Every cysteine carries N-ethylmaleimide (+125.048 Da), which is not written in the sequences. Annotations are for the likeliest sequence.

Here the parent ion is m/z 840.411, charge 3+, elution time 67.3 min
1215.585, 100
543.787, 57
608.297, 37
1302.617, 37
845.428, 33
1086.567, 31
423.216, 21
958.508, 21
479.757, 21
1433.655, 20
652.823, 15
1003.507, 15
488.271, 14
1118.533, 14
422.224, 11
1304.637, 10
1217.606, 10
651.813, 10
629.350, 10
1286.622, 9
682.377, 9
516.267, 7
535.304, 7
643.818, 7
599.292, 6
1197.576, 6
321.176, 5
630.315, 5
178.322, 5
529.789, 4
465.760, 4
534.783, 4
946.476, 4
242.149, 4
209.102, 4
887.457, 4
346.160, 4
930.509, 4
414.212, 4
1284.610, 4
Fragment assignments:
| m/z | ion |
|---|---|
| 321.176 | y3 |
| 422.224 | y4 |
| 535.304 | y5 |
| 682.377 | y6 |
| 1003.507 | y9 |
| 1118.533 | y10 |
| 1215.585 | y11 |
| 608.297 | y11^2+ |
| 1302.617 | y12 |
| 651.813 | y12^2+ |
| 1433.655 | y13 |
| 209.102 | b2 |
| 346.160 | b3 |
| 516.267 | b5 |
| 629.350 | b6 |
| 845.428 | b8 |
| 423.216 | b8^2+ |
| 958.508 | b9 |
| 479.757 | b9^2+ |
| 1086.567 | b10 |
| 543.787 | b10^2+ |
| 1217.606 | b11 |
| 1304.637 | b12 |
| 652.823 | b12^2+ |
| 1197.576 | y11-H2O |
| 599.292 | y11-H2O^2+ |
| 1284.610 | y12-H2O |
| 414.212 | b8-H2O^2+ |
| 534.783 | b10-H2O^2+ |
| 1286.622 | b12-H2O |
| 643.818 | b12-H2O^2+ |
| 488.271 | a5 |
| 930.509 | a9 |
| 242.149 | internal LQ |
Candidate peptides:
  AHHGIITDLQMSPDGTYFITSSK (99%)
PTMs: none; Chemical formula: C111H171N29O36S; Calculated mass: 2518.2162 Da; Explained intensity: 96%

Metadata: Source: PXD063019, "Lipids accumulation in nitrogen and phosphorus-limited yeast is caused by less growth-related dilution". Species in the dataset: Yarrowia lipolytica and Rhodotorula toruloides. Conditions of this sample: strain: IFO0880; material: cells; method: label-free data-dependent acquisition, Orbitrap Fusion Lumos. Enzymatic digestion was performed using trypsin. Acquired with HCD fragmentation.